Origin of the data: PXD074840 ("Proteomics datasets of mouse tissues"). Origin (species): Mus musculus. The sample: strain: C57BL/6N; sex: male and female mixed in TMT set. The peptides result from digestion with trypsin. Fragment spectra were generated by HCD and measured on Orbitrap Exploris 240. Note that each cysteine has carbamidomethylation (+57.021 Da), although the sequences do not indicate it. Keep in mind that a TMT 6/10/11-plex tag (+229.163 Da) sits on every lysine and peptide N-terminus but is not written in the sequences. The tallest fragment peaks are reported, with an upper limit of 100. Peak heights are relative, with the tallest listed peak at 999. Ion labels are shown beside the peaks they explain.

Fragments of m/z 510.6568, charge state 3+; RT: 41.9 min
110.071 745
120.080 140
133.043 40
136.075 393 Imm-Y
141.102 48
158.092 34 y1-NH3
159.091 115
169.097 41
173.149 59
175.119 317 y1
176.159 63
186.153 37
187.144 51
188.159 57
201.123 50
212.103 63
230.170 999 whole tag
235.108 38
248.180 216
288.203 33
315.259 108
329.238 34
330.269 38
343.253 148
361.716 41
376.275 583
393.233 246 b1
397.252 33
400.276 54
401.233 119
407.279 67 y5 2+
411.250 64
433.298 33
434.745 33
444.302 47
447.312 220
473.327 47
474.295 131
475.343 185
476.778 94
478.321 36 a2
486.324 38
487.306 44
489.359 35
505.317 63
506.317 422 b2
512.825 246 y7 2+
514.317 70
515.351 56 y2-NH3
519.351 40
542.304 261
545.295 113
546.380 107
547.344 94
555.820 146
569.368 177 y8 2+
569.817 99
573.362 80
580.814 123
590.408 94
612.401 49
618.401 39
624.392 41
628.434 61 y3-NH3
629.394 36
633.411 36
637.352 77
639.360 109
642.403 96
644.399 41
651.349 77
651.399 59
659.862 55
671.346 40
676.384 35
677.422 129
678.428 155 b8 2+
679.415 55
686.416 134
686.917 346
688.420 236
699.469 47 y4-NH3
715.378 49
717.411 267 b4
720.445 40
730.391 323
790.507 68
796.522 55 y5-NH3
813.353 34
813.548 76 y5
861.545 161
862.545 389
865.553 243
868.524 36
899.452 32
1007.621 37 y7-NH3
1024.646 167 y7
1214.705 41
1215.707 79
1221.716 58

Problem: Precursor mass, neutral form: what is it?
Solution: 1528.949 Da, found by subtracting 1.00728 from the m/z and multiplying the difference by 3.

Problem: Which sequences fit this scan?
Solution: YLPNPALKR (fairly confident, 95%)

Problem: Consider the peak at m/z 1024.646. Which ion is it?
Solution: Identity of m/z 1024.646: y7 - the last 7 residues (PNPALKR), charge 1+.

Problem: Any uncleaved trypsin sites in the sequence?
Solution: 1 in total, after K8.

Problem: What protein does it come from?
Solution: Cytochrome P450 1A2 (Cyp1a2, P00186), residues 243 to 251.

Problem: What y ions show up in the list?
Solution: y1, y5, y7 and y8.